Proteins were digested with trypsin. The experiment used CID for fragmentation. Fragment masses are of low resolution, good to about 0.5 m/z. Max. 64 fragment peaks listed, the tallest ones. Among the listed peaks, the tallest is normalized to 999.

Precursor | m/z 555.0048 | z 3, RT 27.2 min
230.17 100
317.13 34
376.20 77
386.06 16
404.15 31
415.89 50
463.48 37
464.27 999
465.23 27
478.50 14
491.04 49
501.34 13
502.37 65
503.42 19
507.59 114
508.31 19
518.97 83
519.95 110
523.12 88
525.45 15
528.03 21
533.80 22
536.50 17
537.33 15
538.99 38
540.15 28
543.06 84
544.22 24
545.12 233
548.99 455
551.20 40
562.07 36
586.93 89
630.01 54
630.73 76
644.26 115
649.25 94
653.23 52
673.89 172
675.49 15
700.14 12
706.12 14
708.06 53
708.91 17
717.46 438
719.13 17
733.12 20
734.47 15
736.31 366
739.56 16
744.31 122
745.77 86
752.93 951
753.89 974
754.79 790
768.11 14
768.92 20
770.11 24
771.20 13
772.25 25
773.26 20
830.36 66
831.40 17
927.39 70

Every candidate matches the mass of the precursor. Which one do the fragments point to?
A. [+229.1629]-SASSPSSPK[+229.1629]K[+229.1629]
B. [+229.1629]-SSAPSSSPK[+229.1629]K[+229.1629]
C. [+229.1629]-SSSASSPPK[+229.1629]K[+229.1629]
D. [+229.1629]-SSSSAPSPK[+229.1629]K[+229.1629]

The answer is C.

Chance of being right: 0.99
Identified fragments:
  464.27 y_4++
  548.99 p-H2O+++
  736.31 b_6
  673.89 y_9++
  644.26 b_9++
  507.59 y_5++
  649.25 b_5
  586.93 y_7++
  415.89 y_3++
  551.20 y_6++
  317.13 b_1
  404.15 b_2